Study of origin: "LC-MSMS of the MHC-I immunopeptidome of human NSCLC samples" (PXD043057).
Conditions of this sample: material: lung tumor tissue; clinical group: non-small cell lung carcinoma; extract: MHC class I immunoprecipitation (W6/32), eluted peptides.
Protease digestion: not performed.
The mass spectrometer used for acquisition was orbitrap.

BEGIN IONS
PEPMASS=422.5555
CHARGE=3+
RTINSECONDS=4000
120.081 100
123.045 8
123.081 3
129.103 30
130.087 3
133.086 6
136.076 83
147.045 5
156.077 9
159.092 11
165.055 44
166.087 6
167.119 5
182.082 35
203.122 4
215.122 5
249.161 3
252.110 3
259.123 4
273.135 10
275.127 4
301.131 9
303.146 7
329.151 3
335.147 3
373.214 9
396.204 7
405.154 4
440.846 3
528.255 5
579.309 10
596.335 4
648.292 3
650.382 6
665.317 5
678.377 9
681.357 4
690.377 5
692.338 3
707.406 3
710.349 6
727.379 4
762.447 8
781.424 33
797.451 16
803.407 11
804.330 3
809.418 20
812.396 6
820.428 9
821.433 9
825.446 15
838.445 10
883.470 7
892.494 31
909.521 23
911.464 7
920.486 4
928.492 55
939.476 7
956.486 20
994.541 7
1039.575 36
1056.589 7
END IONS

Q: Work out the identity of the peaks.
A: 120.081 is imm. F; 136.076 is imm. Y; 182.082 is y1; 838.445 is b6; 579.309 is b4; 821.433 is b6-H2O isotope; 820.428 is b6-H2O; 690.377 is b5-NH3; 920.486 is b7-NH3; 707.406 is b5; 329.151 is y2

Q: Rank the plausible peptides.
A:
#1 KMYRKMVFY - 0.99

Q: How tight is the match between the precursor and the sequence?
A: Calculation gives m/z 422.5560, hence an error of -1.1 ppm.

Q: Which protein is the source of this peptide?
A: Legumain (LGMN, Q99538), residues 177 to 185.

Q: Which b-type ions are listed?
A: b4, b5 and b6.

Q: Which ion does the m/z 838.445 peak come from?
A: m/z 838.445 represents b6, namely the first 6 residues (KMYRKM), charge 1+.